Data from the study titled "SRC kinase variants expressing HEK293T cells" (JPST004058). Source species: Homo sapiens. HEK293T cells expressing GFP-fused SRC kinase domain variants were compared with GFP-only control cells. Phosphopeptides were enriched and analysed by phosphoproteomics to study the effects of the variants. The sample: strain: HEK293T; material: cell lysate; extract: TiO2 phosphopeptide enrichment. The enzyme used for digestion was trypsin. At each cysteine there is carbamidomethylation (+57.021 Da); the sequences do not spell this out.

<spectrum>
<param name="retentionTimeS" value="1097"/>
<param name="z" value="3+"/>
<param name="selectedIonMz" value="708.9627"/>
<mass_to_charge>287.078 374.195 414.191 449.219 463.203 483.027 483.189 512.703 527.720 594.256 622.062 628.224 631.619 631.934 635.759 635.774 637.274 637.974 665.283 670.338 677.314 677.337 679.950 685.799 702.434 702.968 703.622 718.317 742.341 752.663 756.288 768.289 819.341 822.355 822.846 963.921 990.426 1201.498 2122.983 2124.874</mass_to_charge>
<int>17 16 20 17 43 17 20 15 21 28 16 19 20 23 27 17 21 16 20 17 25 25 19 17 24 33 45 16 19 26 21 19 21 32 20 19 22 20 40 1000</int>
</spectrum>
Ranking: {"SEEHCIVTEDGNQHVY[+79.9663]K": "very likely"}
Modifications: phosphorylation on Y16
Calculated mass: 2123.8619 Da
Bonds covered: 5 of 16
Species: Homo sapiens
Order taken from the database: E2-H4, C5-I6, T8-D10, G11-K17
Matched peaks: y7++ = 463.203 | b4 = 483.189 | y10++ = 635.759 | y16+++ = 679.950 | p-H2O+++ = 702.968 | b6 = 756.288 | p = 2124.874